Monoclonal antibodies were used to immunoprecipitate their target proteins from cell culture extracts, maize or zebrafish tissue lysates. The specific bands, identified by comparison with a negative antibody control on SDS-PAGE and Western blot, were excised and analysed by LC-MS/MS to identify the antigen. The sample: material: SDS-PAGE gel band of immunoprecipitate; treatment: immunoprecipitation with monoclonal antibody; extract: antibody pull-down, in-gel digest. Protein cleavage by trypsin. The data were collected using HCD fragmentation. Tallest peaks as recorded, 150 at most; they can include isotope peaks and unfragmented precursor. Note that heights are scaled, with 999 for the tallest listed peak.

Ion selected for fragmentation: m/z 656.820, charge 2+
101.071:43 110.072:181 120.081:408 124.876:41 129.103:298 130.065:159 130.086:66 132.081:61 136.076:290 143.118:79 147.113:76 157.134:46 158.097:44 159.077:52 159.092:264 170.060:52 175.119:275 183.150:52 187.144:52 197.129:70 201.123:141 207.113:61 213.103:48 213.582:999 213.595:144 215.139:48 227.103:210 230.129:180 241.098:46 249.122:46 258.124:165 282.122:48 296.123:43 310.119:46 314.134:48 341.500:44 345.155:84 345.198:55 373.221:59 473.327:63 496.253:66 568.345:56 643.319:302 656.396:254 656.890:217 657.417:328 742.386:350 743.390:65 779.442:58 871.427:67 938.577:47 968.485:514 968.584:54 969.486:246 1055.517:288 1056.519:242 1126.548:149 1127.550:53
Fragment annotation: y1 +R 175.119 | y4 +SFS 496.253 | y5 +F 643.319 | y6 +V 742.386 | y7 +E 871.427 | y8 +P 968.485 | y9 +S 1055.517 | y10 +A 1126.548 | b2 +WA 258.124 | b3 +S 345.155 | a2 230.129 | int. AS 159.077 | int. PE 227.103 | int. SPE-H2O 296.123 | int. SPE 314.134 | F immonium 120.081 | W immonium 159.092 | y6 isotope 743.390 | y8 isotope 969.486 | y9 isotope 1056.519 | y10 isotope 1127.550
ID: WASPEVFSFSR
Chance of being right: 0.99
Runners-up: none found
Modified residues: none; Chemical formula: C62H85N15O17; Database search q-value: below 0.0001; From protein: Tyrosine-protein kinase ITK/TSK (ITK, Q08881); Order not shown by the fragments: S8-S10